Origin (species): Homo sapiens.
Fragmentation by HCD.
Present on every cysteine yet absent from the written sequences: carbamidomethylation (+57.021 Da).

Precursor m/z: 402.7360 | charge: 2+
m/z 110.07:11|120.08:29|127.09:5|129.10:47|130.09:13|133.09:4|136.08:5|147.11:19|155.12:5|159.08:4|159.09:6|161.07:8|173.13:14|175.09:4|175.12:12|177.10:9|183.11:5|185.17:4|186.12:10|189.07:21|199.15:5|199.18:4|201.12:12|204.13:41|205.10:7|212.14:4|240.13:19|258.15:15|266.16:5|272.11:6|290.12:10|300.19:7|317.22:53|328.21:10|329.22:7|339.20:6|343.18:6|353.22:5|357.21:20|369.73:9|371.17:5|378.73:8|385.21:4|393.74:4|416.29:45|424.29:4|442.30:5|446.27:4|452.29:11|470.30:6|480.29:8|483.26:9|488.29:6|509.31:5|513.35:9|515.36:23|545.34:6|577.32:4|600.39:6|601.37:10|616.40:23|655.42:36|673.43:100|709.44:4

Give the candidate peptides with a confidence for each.
MGTVVLGK
Assignment confidence: high, 99%

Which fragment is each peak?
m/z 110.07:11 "?"|120.08:29 "?"|127.09:5 "?"|129.10:47 "y1-H2O"|130.09:13 "y1-NH3"|133.09:4 "?"|136.08:5 "?"|147.11:19 "y1"|155.12:5 "?"|159.08:4 "internal GT"|159.09:6 "?"|161.07:8 "a2"|173.13:14 "internal TV-CO"|175.09:4 "?"|175.12:12 "?"|177.10:9 "?"|183.11:5 "internal TV-H2O"|185.17:4 "?"|186.12:10 "y2-H2O"|189.07:21 "b2"|199.15:5 "internal VV"|199.18:4 "?"|201.12:12 "internal TV"|204.13:41 "y2"|205.10:7 "?"|212.14:4 "?"|240.13:19 "internal GTV-H2O"|258.15:15 "internal GTV"|266.16:5 "?"|272.11:6 "b3-H2O"|290.12:10 "b3"|300.19:7 "y3-NH3"|317.22:53 "y3"|328.21:10 "y7-H2O^2"|329.22:7 "?"|339.20:6 "?"|343.18:6 "?"|353.22:5 "?"|357.21:20 "internal GTVV"|369.73:9 "?"|371.17:5 "b4-H2O"|378.73:8 "?"|385.21:4 "?"|393.74:4 "?"|416.29:45 "y4"|424.29:4 "?"|442.30:5 "?"|446.27:4 "?"|452.29:11 "?"|470.30:6 "?"|480.29:8 "?"|483.26:9 "?"|488.29:6 "?"|509.31:5 "?"|513.35:9 "?"|515.36:23 "y5"|545.34:6 "?"|577.32:4 "?"|600.39:6 "?"|601.37:10 "?"|616.40:23 "y6"|655.42:36 "y7-H2O"|673.43:100 "y7"|709.44:4 "?"

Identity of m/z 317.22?
The signal at m/z 317.22 is annotated y3: the last 3 residues (LGK), charge 1+.

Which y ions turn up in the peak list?
y1, y2, y3, y4, y5, y6 and y7.

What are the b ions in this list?
b2 and b3.

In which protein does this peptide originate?
Eukaryotic peptide chain release factor GTP-binding subunit ERF3B (GSPT2, Q8IYD1), residues 442 to 449 (not unique: other genes encoding it, 1).